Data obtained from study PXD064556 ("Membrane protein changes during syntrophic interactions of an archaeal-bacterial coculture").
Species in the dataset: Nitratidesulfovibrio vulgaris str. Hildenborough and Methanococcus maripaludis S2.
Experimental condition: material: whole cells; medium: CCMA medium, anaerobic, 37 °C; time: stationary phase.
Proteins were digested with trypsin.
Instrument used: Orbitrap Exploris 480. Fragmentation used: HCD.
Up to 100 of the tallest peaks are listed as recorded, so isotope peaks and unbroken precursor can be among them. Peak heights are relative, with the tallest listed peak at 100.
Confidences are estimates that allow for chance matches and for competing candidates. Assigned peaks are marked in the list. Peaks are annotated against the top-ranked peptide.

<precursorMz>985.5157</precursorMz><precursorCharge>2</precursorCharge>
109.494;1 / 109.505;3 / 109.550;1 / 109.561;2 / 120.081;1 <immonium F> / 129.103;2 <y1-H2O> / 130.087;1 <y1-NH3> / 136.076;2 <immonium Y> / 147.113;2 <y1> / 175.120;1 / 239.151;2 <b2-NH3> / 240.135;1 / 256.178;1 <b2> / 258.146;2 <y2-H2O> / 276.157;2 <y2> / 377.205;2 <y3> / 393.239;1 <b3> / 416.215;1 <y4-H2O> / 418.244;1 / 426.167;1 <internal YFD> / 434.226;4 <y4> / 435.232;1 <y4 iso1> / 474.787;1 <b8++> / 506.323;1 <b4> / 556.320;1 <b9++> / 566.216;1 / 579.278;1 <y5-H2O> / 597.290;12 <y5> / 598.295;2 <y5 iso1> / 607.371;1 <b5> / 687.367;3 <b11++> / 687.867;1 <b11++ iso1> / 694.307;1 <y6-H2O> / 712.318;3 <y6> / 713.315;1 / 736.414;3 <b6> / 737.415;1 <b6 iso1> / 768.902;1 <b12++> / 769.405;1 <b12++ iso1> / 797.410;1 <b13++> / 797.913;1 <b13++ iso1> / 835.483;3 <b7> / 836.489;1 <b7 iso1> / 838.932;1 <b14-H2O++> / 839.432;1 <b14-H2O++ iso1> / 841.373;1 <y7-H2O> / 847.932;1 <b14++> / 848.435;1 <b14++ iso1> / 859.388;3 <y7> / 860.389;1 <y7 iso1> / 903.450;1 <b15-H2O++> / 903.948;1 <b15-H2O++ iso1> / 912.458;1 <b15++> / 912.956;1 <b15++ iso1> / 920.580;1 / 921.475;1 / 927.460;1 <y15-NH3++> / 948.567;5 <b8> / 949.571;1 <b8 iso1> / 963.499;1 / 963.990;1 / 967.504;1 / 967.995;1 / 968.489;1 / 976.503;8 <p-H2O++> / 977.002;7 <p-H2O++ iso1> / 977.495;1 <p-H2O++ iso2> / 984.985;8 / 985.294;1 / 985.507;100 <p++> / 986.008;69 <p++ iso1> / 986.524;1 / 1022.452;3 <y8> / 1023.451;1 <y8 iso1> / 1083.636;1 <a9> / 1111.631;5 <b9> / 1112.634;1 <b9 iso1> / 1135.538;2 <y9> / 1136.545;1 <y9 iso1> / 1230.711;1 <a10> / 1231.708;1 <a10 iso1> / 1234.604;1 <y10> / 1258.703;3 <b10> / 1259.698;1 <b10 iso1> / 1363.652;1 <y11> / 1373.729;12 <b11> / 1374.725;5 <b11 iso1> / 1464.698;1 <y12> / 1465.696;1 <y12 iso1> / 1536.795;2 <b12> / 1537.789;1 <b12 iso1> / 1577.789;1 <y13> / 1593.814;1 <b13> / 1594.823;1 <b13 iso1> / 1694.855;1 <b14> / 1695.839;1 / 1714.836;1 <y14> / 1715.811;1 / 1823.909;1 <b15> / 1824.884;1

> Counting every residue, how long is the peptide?
Peptide length = 16 residues.

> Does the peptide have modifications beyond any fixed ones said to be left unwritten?
No modification to report.

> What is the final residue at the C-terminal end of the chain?
Lysine, symbol K.

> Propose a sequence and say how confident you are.
VRHLTEVLYFDYGTEK
Chance of being right: 99%

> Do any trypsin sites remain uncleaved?
Missed sites: 1, after R2.